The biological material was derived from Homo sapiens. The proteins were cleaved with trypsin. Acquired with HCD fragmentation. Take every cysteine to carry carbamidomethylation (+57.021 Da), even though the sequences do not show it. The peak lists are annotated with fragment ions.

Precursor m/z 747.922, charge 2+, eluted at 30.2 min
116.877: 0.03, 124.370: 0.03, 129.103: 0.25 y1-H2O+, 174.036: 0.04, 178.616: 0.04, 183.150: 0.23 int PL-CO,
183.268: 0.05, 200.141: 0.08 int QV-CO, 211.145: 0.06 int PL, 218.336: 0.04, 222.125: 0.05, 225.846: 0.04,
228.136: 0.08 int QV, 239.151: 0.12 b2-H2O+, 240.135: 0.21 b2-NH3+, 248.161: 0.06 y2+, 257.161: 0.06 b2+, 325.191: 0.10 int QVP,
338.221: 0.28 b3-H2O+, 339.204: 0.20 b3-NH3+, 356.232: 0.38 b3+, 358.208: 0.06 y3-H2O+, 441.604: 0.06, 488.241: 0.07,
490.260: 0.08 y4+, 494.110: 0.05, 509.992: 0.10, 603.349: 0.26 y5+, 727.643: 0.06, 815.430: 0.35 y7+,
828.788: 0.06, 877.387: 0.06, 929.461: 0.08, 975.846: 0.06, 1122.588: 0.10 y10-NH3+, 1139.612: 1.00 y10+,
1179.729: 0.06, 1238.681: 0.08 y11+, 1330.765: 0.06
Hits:
1. KQVPLNPDLNQTK 99%
Modifications: none; Calculated monoisotopic mass: 1493.8202 Da; Matched intensity: 80%; Backbone bonds with an ion: 6 of 12; Protein match: Polycomb protein SUZ12 (SUZ12, Q15022); Organism: Homo sapiens; Stretches of unproven order: K1-Q2, P4-N6, P7-D8, N10-Q11, T12-K13